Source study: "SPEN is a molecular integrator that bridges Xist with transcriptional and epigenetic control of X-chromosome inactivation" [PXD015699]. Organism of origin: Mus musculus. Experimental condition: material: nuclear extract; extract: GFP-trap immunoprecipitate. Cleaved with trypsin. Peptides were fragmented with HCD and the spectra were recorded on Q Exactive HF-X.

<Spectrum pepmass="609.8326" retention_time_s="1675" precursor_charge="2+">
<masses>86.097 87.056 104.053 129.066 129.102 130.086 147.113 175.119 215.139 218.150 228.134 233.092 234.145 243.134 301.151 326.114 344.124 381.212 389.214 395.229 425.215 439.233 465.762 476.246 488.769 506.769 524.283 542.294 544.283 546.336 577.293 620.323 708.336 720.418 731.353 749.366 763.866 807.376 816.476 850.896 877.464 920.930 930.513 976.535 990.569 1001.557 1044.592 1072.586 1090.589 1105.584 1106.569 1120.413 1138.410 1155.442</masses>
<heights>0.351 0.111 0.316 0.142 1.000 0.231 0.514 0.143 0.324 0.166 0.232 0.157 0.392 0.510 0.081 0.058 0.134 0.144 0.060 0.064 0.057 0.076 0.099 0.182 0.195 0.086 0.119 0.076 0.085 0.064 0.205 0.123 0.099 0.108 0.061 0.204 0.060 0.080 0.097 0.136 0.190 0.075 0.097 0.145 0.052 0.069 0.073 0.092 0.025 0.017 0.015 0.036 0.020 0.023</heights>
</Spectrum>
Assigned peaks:
147.113 y1
234.145 y2
620.323 y6
749.366 y7
877.464 y8
439.233 y8++
976.535 y9
488.769 y9++
1105.584 y10
243.134 b2
129.102 y1-H2O
130.086 y1-NH3
731.353 y7-H2O
544.283 y10-H2O++
215.139 a2
86.097 imm. L/I
Likeliest peptide: LEVKESGLESK
Chance of being right: 99%
Molecular formula: C52H91N13O20; Precursor error: +0.3 ppm; Share of listed intensity explained: 53%; Bond coverage: 7 of 10; Taxon: Mus musculus; Precursor neutral mass: 1217.651 Da; Residues the ladder does not order: S6-E9